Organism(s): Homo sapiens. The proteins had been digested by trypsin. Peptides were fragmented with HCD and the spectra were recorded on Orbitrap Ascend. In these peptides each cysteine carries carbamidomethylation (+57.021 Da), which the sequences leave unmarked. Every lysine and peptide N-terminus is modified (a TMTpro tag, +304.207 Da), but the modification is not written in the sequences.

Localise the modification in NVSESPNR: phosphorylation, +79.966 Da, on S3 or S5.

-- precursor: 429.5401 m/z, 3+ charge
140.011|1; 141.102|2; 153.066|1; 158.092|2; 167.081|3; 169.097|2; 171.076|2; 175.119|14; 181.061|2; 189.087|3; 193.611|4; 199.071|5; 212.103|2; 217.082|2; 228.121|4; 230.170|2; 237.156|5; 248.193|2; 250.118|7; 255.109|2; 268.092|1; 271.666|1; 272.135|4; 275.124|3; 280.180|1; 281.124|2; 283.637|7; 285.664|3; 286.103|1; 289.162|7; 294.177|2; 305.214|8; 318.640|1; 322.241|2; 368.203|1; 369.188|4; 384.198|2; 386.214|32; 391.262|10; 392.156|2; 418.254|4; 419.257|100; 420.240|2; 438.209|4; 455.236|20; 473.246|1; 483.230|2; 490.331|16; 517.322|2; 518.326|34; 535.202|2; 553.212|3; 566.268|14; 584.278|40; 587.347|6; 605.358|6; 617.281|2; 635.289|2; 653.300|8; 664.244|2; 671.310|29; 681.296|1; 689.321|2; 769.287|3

S5 bears the modification, and the peptide is NVSES[Phospho]PNR. S5, not S3, is consistent with y4 at 553.212 and b3 at 605.358.

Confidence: high
Annotated peaks: 175.119 y1 | 289.162 y2 | 386.214 y3 | 193.611 y3²⁺ | 553.212 y4 | 769.287 y6 | 419.257 b1 | 518.326 b2 | 605.358 b3 | 158.092 y1-NH3 | 272.135 y2-NH3 | 368.203 y3-H2O | 369.188 y3-NH3 | 455.236 y4-H3PO4 | 535.202 y4-H2O | 228.121 y4-H3PO4²⁺ | 584.278 y5-H3PO4 | 664.244 y5-H2O | 671.310 y6-H3PO4 | 587.347 b3-H2O | 391.262 a1 | 490.331 a2 | 189.087 int. SE-CO | 199.071 int. SE-H2O | 212.103 int. PN | 217.082 int. SE | 305.214 intact tag